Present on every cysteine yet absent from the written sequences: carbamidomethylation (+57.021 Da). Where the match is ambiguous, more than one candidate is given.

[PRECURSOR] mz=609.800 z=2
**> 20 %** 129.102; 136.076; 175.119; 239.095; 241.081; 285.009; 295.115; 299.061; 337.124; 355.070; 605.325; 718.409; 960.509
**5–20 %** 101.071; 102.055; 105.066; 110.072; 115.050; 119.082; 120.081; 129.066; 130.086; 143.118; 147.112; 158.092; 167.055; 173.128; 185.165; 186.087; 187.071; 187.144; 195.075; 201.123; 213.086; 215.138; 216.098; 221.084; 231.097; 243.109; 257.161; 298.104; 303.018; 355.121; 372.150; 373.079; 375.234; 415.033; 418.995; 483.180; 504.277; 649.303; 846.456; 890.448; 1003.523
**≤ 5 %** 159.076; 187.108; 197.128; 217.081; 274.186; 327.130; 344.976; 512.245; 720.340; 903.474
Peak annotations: 605.325 -> y5, 718.409 -> y6, 175.119 -> y1, 960.509 -> y9, 241.081 -> b2-H2O, 231.097 -> a2, 243.109 -> GGQ internal, 375.234 -> y3, 504.277 -> y4, 101.071 -> imm Q, 102.055 -> a1, 372.150 -> EGGQ internal, 298.104 -> b3-H2O, 355.121 -> b4-H2O, 483.180 -> b5-H2O, 257.161 -> y2-NH3, 158.092 -> y1-NH3, 274.186 -> y2
Best candidate: EEGGQLTETVR
ID confidence: 0.99
Mods: none

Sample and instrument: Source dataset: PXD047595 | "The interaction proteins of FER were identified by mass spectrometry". In terms of species, the sample is from Arabidopsis thaliana. The sample: genotype: FER-GFP transgenic; treatment: FER-GFP pull-down. The protease here was trypsin. Data were collected with HCD fragmentation on Q Exactive Plus.